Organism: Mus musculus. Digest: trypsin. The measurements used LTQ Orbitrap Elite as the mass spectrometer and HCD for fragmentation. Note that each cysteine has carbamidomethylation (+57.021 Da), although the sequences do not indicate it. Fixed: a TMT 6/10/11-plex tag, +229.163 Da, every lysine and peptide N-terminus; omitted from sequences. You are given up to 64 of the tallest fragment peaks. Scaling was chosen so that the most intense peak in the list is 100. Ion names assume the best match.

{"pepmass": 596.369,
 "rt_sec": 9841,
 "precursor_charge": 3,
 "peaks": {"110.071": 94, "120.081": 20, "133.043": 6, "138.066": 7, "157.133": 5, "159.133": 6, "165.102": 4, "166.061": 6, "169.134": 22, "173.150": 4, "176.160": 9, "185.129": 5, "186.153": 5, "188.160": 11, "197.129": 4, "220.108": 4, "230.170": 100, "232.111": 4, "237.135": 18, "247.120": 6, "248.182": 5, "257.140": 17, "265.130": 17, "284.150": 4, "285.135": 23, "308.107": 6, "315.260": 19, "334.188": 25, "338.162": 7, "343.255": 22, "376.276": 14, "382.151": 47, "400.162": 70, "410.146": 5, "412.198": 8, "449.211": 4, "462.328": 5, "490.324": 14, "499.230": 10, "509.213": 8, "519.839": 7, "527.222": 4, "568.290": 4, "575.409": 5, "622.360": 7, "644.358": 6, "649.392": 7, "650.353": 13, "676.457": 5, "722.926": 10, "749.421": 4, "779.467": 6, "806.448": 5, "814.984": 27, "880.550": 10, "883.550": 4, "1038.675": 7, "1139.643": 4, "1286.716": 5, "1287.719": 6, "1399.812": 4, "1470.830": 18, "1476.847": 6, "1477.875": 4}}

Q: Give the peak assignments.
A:
376.276 y1
1038.675 y5
519.839 y5^2+
649.392 y7^2+
722.926 y8^2+
343.255 b1
490.324 b2
650.353 b3
749.421 b4
806.448 b5
315.260 a1
462.328 a2
622.360 a3
120.081 imm F
133.043 imm C(cam)
230.170 whole tag

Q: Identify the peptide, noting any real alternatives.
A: LFCVGFTKK
Match confidence: secure

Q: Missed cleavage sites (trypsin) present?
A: Missed cleavage count: 1; located after K8.

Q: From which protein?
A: Small ribosomal subunit protein eS1 (Rps3a, P97351), residues 137 to 145 (shared; other genes: 1).